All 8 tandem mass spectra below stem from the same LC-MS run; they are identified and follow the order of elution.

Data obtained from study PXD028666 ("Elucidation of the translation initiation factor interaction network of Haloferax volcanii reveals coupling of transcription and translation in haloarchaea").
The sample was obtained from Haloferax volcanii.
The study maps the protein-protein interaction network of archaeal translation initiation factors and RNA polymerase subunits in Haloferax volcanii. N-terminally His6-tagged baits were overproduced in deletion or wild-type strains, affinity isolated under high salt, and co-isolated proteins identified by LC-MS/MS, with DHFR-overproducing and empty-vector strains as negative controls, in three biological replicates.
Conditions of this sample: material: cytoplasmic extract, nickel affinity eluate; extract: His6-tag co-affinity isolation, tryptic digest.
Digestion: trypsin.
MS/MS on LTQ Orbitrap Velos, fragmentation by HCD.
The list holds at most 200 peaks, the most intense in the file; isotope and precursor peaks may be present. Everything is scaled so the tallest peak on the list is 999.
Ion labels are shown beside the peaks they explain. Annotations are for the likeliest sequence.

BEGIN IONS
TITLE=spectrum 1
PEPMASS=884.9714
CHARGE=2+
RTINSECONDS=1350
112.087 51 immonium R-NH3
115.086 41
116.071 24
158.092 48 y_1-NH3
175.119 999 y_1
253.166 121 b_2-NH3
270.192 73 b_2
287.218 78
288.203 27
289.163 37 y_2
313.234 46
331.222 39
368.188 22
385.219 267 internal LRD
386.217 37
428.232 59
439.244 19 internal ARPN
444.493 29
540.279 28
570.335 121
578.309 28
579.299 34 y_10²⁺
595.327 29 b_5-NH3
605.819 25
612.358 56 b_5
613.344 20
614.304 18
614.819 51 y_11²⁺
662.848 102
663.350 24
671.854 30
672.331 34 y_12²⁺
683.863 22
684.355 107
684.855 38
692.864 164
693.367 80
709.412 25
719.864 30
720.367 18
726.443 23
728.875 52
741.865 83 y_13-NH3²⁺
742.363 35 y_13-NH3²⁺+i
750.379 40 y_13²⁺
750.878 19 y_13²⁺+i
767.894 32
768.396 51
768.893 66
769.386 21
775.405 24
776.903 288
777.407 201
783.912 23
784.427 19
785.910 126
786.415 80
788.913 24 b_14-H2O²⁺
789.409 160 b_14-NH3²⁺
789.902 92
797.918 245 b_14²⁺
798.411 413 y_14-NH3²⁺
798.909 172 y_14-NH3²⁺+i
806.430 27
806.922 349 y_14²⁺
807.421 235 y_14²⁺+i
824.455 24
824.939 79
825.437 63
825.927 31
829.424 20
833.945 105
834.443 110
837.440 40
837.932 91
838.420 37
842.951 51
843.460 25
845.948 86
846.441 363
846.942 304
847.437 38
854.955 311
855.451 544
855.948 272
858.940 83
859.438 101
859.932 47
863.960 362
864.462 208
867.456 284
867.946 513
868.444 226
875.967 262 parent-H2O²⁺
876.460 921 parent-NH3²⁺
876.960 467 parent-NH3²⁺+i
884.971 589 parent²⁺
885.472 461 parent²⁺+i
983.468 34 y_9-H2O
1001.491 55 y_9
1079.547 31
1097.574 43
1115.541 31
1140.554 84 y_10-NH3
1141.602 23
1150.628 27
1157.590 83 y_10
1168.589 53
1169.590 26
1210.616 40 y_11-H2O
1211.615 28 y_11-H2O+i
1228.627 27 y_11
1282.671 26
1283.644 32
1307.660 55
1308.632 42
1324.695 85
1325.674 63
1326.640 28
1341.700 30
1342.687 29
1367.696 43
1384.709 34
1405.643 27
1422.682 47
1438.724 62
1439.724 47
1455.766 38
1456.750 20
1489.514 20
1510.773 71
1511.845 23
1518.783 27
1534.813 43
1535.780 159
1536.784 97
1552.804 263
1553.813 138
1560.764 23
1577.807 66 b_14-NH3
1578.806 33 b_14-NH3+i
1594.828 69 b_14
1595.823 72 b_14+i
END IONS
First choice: RLRDARPNMAAVENR
Estimated confidence: 99%
Precursor error: +0.4 ppm
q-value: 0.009

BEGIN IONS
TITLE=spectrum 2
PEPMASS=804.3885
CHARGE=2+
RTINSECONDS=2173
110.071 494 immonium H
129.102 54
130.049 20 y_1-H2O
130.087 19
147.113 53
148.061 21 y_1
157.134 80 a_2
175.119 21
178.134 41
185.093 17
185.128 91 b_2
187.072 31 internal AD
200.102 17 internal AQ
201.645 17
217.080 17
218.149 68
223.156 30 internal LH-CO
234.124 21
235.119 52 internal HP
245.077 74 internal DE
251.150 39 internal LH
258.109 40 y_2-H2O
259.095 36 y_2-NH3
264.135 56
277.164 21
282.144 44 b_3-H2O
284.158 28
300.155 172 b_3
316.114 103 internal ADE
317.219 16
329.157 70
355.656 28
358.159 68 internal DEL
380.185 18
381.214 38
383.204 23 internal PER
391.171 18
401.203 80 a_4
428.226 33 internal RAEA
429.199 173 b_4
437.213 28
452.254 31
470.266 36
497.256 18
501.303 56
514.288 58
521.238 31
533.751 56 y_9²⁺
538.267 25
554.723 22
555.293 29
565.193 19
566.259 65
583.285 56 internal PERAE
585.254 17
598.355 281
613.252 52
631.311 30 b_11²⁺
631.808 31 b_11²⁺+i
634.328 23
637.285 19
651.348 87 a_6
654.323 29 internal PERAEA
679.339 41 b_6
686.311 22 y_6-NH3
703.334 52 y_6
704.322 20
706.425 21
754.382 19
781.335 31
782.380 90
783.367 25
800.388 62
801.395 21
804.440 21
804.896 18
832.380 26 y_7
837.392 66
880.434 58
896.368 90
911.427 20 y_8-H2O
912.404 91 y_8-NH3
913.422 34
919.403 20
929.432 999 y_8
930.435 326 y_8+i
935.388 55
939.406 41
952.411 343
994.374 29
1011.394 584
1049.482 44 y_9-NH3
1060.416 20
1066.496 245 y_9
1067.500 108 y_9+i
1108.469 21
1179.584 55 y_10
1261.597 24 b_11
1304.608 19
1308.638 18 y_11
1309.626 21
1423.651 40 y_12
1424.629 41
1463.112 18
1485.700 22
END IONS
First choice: LADELHPERAEAQE
Estimated confidence: 99%
Precursor error: +2.3 ppm
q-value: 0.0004

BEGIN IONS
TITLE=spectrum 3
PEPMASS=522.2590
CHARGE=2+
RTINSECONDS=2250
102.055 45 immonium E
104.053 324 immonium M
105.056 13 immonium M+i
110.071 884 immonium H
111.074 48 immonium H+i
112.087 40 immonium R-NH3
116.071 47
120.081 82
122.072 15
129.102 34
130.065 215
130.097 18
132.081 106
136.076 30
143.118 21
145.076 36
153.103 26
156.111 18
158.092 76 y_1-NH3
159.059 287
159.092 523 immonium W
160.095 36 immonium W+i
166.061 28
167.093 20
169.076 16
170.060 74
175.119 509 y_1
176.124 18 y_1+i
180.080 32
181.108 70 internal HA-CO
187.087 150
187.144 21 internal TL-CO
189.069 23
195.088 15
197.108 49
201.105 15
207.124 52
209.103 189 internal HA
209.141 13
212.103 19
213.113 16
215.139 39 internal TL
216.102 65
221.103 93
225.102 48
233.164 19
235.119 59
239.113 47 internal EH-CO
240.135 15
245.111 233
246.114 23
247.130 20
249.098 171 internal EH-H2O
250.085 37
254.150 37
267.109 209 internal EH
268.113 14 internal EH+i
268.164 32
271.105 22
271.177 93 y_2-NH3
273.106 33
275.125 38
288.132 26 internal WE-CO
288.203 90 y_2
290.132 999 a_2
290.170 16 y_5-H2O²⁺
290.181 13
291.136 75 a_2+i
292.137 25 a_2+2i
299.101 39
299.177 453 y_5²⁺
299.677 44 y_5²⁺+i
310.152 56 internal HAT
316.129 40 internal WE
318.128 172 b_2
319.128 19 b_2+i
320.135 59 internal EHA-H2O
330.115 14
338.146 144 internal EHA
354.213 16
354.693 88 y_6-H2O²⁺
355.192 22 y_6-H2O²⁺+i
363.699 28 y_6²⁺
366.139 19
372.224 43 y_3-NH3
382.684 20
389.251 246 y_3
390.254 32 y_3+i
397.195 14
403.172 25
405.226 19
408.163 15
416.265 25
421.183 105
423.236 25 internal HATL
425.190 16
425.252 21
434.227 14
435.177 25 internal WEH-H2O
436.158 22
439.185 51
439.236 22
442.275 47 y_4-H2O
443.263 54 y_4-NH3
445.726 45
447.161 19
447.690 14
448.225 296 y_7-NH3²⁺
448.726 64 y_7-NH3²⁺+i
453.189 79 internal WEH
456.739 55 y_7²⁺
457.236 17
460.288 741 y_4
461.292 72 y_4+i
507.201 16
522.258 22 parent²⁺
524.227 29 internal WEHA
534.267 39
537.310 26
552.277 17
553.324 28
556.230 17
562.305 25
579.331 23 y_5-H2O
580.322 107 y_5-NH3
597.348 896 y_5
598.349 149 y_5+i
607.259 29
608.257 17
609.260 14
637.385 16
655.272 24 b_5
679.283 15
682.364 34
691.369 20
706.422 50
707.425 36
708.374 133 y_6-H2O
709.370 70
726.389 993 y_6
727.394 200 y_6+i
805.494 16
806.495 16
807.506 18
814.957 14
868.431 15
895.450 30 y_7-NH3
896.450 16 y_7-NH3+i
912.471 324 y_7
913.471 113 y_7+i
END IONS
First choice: MWEHATLR
Estimated confidence: 99%
Precursor error: +1.5 ppm
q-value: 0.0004

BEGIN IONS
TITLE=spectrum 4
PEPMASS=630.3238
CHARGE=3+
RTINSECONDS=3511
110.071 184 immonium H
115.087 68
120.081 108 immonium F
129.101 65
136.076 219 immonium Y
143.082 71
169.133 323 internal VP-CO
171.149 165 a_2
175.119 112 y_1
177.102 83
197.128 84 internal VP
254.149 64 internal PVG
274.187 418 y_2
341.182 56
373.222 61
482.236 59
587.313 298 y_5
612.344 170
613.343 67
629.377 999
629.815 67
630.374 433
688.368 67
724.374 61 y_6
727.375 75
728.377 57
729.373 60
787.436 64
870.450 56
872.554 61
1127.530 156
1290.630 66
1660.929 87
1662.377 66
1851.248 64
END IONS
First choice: VVPVGFYSTTNHPTDVR
Estimated confidence: 90%
Precursor error: +0.9 ppm
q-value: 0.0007

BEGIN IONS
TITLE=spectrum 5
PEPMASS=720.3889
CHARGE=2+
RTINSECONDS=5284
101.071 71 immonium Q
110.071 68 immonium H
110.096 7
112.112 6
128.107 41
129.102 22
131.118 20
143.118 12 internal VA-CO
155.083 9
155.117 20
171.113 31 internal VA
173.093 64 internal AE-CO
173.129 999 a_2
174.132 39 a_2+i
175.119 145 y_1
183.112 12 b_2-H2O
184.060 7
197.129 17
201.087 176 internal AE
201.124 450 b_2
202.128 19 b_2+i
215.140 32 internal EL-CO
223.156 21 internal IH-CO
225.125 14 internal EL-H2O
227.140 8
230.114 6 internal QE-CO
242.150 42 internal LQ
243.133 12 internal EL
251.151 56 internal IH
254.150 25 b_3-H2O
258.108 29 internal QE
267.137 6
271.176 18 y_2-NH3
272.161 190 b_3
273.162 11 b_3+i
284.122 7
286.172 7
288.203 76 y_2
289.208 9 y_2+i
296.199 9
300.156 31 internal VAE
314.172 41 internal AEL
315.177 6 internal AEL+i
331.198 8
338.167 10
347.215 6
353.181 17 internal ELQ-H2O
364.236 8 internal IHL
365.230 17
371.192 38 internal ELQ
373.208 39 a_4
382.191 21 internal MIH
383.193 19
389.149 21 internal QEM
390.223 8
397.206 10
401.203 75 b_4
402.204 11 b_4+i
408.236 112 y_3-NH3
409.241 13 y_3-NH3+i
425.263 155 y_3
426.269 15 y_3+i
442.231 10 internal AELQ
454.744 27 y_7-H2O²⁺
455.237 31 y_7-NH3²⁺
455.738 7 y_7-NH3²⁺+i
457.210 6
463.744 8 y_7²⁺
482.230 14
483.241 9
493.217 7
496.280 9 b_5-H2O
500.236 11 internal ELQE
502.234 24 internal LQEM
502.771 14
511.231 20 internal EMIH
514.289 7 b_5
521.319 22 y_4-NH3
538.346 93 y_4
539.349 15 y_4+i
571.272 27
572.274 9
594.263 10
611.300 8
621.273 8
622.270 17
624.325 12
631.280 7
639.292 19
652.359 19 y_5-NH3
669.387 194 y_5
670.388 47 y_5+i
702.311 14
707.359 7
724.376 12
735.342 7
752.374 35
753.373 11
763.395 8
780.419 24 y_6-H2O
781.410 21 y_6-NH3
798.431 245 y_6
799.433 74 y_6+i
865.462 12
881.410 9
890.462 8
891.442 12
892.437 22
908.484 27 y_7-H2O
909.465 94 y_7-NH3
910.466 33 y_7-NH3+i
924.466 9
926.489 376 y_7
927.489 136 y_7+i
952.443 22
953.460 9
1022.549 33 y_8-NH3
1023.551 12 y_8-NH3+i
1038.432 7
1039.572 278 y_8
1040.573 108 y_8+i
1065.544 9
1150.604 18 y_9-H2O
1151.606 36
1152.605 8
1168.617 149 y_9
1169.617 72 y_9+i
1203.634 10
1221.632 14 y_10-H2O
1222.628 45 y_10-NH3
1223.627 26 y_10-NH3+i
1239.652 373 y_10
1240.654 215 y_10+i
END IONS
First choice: TVAELQEMIHLR
Estimated confidence: 99%
Precursor error: +2.1 ppm
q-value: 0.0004

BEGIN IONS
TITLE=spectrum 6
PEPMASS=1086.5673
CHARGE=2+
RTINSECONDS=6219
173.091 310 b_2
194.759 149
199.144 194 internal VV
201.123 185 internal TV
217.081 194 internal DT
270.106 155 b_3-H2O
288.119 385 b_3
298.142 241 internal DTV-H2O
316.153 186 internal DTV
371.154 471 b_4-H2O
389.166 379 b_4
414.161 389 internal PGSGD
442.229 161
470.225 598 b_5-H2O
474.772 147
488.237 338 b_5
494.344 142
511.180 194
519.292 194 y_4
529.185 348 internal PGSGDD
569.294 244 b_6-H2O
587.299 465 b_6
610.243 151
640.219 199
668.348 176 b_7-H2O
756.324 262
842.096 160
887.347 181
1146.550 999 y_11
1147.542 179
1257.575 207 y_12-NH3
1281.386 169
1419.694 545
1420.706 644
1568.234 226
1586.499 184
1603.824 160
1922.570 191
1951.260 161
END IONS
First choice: TADTVVVLVQPGSGDDVQMLK
Estimated confidence: 90%
Precursor error: +2.6 ppm
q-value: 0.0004

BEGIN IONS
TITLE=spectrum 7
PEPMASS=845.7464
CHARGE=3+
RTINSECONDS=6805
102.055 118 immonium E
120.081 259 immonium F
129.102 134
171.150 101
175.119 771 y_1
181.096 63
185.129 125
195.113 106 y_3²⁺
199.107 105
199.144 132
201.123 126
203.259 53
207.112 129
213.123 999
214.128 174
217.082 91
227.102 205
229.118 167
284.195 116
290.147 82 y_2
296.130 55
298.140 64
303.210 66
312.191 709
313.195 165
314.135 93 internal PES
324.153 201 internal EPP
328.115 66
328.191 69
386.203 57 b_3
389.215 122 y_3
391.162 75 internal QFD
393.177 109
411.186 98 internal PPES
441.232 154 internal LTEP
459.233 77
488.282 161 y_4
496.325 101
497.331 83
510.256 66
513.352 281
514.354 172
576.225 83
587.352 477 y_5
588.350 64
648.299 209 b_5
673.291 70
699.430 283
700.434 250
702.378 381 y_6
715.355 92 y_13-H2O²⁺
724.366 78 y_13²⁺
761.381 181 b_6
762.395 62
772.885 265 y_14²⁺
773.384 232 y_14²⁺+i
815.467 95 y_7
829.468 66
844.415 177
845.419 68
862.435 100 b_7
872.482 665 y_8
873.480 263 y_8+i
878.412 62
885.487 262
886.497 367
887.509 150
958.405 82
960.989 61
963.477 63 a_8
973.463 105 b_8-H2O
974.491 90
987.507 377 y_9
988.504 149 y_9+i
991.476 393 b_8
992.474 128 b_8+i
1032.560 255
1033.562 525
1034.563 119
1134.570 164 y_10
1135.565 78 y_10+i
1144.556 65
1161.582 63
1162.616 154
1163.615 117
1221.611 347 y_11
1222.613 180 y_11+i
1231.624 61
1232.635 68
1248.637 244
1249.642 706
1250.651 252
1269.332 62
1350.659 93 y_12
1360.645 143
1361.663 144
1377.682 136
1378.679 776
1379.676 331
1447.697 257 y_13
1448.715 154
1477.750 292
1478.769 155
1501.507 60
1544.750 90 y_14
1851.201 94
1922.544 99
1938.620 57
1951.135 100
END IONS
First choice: KEQFDLTEPPESFDGLDVVVDR
Estimated confidence: 99%
Precursor error: -0.1 ppm
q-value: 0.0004

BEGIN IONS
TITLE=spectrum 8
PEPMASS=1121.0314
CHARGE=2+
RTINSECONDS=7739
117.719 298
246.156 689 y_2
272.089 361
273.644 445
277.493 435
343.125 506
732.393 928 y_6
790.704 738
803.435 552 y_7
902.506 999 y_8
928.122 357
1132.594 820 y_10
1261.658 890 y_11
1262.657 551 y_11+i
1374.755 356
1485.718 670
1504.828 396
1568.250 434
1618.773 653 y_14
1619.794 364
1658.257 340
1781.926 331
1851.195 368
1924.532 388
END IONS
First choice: VSDSAYDELETEVAPFLEAR
Estimated confidence: 90%
Precursor error: -0.1 ppm
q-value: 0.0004